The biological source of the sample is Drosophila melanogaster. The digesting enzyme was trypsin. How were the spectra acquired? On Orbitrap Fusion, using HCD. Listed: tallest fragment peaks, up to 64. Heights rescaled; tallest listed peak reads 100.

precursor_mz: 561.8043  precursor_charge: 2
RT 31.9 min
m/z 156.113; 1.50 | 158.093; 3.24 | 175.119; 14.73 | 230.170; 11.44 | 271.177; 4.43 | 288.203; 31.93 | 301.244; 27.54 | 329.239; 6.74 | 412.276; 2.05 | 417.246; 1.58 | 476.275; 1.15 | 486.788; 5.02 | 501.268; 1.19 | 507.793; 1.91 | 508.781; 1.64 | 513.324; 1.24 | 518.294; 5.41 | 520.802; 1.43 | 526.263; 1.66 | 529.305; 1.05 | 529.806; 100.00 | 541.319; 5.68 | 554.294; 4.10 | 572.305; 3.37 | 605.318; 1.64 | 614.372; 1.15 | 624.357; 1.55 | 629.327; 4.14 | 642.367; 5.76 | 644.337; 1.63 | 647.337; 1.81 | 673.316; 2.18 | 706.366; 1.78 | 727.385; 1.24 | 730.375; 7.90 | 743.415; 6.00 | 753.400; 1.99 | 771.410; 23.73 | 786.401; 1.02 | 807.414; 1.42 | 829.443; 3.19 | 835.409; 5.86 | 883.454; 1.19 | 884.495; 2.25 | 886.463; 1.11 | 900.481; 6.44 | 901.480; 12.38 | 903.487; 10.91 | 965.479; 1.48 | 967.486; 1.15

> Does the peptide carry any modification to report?
Yes. Mods: a TMT 6/10/11-plex tag on the N-terminus and oxidation on M2.

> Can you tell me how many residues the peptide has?
Peptide length = 7 residues.

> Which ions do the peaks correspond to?
175.12  y1 +R
288.20  y2 +I
417.25  y3 +E
518.29  y4 +T
647.34  y5 +E
329.24  b1 +[TMT6plex]-V
476.28  b2 +M[Oxidation]
605.32  b3 +E
706.37  b4 +T
835.41  b5 +E
158.09  y1-NH3
271.18  y2-NH3
501.27  y4-NH3
629.33  y5-H2O
730.38  y6-CH4SO
412.28  b2-CH4SO
541.32  b3-CH4SO
642.37  b4-CH4SO
771.41  b5-CH4SO
884.50  b6-CH4SO
301.24  a1
807.41  a5
529.81  p-CH4SO^2+
230.17  whole tag

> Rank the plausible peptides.
[TMT6plex]-VM[Oxidation]ETEIR [0.99]

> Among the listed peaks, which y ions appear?
y1, y2, y3, y4 and y5.

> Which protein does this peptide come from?
Probable elongation factor 1-delta (eEF1delta, Q9VL18), residues 188 to 194.

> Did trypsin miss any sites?
It has none.